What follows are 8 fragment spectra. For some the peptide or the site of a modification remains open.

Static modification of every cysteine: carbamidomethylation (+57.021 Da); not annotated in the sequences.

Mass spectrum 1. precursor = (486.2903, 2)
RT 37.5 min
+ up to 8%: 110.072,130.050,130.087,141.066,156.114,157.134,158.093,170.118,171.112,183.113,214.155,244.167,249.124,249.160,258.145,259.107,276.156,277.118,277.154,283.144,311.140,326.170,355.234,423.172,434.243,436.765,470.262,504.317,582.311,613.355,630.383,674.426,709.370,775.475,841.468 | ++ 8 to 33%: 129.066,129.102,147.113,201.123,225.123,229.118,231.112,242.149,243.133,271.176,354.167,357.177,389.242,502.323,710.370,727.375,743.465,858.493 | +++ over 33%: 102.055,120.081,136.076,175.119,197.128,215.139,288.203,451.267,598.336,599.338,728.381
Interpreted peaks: 147.113 -> y1 +K; 276.156 -> y2 +E; 389.242 -> y3 +L; 502.323 -> y4 +I; 630.383 -> y5 +Q; 743.465 -> y6 +L; 858.493 -> y7 +D; 229.118 -> b2 +LD; 470.262 -> b4 +LQ; 129.102 -> y1-18; 130.087 -> y1-17; 258.145 -> y2-18; 613.355 -> y5-17; 841.468 -> y7-17; 201.123 -> a2; 102.055 -> imm. E
Ranked matches: {"LDLQILEK": "highly likely, 90%"}
Mods: none | Error: -4.0 ppm | Intensity explained: 18% | Species: Homo sapiens

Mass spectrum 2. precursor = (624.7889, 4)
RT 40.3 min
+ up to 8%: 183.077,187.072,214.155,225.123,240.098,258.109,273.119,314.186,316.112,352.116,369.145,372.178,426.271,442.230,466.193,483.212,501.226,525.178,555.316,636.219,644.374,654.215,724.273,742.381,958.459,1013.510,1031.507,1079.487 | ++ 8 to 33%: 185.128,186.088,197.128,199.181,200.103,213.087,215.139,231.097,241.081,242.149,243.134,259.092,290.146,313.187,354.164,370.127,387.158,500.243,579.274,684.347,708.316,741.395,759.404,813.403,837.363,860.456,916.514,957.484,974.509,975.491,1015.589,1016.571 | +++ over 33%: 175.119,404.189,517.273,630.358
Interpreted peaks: 175.119 -> y1 +R; 290.146 -> y2 +D; 404.189 -> y3 +N; 517.273 -> y4 +I; 630.358 -> y5 +L; 759.404 -> y6 +E; 860.456 -> y7 +T; 1031.507 -> y9 +GN; 185.128 -> b2 +IA; 313.187 -> b3 +Q; 426.271 -> b4 +L; 579.274 -> b5 +E(+23.96); 708.316 -> b6 +E; 837.363 -> b7 +E; 1079.487 -> b9 +LE; 273.119 -> y2-17; 387.158 -> y3-17; 500.243 -> y4-17; 741.395 -> y6-18; 742.381 -> y6-17; 1013.510 -> y9-18; 186.088 -> int QG; 200.103 -> int AQ; 213.087 -> int TE-18; 214.155 -> int QL-28; 215.139 -> int EL-28; 225.123 -> int EL-18; 231.097 -> int TE; 240.098 -> int EQ-18; 241.081 -> int EE-18; 242.149 -> int QL; 243.134 -> int EL; 258.109 -> int EQ; 259.092 -> int EE; 354.164 -> int EEL-18; 372.178 -> int EEL; 525.178 -> int LE(+23.96)EE
Ranked matches: {"IAQLEEELEEEQGNTELINDR with an aluminium ion in place of three protons (+23.958 Da) (unlocalised)": "highly likely, 90%"}
Species: Homo sapiens

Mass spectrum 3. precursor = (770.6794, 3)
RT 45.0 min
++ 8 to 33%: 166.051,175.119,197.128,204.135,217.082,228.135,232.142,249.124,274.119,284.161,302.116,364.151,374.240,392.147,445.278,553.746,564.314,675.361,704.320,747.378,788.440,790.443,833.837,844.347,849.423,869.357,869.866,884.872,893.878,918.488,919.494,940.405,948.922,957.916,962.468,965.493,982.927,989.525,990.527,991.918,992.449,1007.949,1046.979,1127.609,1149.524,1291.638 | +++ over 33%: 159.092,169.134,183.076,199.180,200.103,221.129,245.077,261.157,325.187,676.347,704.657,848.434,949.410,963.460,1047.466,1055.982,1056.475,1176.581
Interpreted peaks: 204.135 -> y2 +GK; 261.157 -> y3 +G; 374.240 -> y4 +L; 445.278 -> y5 +A; 1176.581 -> y11; 844.347 -> y16(2+); 893.878 -> y17(2+) +V; 957.916 -> y18(2+) +Q; 1055.982 -> y20(2+) +PV; 704.320 -> y20(3+); 200.103 -> b2 +AQ; 884.872 -> y17-18(2+); 948.922 -> y18-18(2+); 949.410 -> y18-17(2+); 1046.979 -> y20-18(2+); 1047.466 -> y20-17(2+); 183.076 -> b2-17; 228.135 -> int LGG; 325.187 -> int QPV; 159.092 -> imm. W; 704.657 -> y20(3+) M+1; 1056.475 -> y20(2+) M+1
Ranked matches: {"AQPVQVAEGSEPDGFWEALGGK with a potassium ion in place of a proton (+37.956 Da); the site is not settled": "about even, 40%", "another sequence or form": "about even, 60%"}

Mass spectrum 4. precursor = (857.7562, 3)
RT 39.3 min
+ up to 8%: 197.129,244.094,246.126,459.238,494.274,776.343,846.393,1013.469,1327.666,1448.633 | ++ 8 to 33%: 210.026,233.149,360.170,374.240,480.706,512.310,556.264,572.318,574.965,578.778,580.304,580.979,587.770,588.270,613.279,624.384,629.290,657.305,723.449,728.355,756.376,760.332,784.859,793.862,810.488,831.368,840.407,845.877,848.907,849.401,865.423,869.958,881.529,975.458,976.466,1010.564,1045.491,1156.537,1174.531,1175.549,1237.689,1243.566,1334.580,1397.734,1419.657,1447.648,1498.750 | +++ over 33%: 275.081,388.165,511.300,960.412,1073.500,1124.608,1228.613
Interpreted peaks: -
Ranked matches: not identified

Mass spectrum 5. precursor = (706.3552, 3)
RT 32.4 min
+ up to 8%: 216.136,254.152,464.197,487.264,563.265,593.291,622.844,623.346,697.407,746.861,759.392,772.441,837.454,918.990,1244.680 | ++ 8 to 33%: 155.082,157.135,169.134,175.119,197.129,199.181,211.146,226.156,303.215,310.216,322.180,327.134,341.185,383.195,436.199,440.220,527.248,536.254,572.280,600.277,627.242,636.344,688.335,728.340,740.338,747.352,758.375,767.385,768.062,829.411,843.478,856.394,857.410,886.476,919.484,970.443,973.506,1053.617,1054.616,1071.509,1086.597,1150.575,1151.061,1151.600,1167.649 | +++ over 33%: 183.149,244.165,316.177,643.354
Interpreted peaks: 244.165 -> y2 +PK; 973.506 -> y9; 487.264 -> y9(2+); 1086.597 -> y10 +I; 643.354 -> y12(2+) +QA; 226.156 -> y2-18
Ranked matches: {"DAM(+15.99)NAAIQQAIKAQPSMSPK picked at isotope +1": "less likely, 30%", "another sequence or form": "more likely than not, 70%"}

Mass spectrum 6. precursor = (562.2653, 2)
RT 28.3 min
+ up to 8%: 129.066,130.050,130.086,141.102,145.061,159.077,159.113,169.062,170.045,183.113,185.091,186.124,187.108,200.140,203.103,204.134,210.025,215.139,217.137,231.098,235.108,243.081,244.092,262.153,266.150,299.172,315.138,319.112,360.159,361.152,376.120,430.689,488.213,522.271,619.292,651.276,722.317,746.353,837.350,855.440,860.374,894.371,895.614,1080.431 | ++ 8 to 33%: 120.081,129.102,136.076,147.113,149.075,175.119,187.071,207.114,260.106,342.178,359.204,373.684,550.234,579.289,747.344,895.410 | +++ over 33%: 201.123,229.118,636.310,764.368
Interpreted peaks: 175.119 -> y1 +R; 262.153 -> y2 +S; 359.204 -> y3 +P; 522.271 -> y4 +Y; 579.289 -> y5 +G; 636.310 -> y6 +G; 764.368 -> y7 +Q; 895.410 -> y8 +M; 229.118 -> b2 +DL; 360.159 -> b3 +M; 488.213 -> b4 +Q; 342.178 -> y3-17; 746.353 -> y7-18; 747.344 -> y7-17; 373.684 -> y7-18(2+); 201.123 -> a2; 185.091 -> int PS; 260.106 -> int MQ; 136.076 -> imm. Y
Ranked matches: {"DLMQGGYPSR": "almost certain, 99%"}
Mods: none | Error: +2.9 ppm | Intensity explained: 66% | Species: Homo sapiens

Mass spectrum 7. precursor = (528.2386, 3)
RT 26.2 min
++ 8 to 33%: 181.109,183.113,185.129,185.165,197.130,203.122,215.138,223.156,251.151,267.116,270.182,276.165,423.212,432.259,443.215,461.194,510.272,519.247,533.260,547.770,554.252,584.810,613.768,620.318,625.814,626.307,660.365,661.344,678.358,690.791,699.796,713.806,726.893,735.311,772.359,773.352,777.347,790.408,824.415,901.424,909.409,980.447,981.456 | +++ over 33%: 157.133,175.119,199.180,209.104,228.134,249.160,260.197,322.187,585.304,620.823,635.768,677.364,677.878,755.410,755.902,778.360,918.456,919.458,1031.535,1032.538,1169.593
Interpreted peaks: 175.119 -> y1 +R; 276.165 -> y2 +T; 533.260 -> y4 +QE; 635.768 -> y10(2+); 699.796 -> y11(2+) +Q; 735.311 -> y12(2+) +A; 185.129 -> b2 +LA; 690.791 -> y11-18(2+); 157.133 -> a2
Ranked matches: {"LAQAEEQLEQETR with a calcium ion in place of two protons (+37.947 Da) (unlocalised)": "about even, 40%", "another sequence or form": "about even, 60%"}

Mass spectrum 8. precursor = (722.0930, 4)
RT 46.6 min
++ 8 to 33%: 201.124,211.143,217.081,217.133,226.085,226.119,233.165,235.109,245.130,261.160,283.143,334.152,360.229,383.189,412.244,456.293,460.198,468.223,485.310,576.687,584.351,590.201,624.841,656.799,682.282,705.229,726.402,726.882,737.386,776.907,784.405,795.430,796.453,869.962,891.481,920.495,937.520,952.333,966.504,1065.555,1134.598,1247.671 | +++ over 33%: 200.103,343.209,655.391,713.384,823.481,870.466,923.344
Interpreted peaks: 343.209 -> y3 +PAR; 456.293 -> y4 +I; 584.351 -> y5 +Q; 655.391 -> y6 +A; 823.481 -> y8 +PA; 412.244 -> y8(2+); 937.520 -> y9 +N; 590.201 -> b5; 705.229 -> b6 +D; 923.344 -> b8 +FA; 920.495 -> y9-17; 737.386 -> y14-18(2+); 468.223 -> int PQQN
Ranked matches: {"SVTDYDFAPFLNNSPQQNPAAQIPAR, carrying an aluminium ion in place of three protons (+23.958 Da) at an undetermined site": "about even, 40%", "another sequence or form": "about even, 60%"}

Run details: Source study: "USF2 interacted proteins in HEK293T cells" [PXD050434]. Species: Homo sapiens. GFP-USF2 overexpressed in HEK293T; GFP-Trap magnetic bead pull-down; eluates purified and analysed by LC-MS/MS on an Orbitrap Exploris 240. Sample details: strain: HEK293T; material: cells; genotype: overexpression of GFP-USF2; treatment: GFP-Trap pull-down (bait GFP-USF2); extract: GFP-Trap eluate. The digesting enzyme was trypsin. Data were collected with HCD fragmentation on Orbitrap Exploris 240.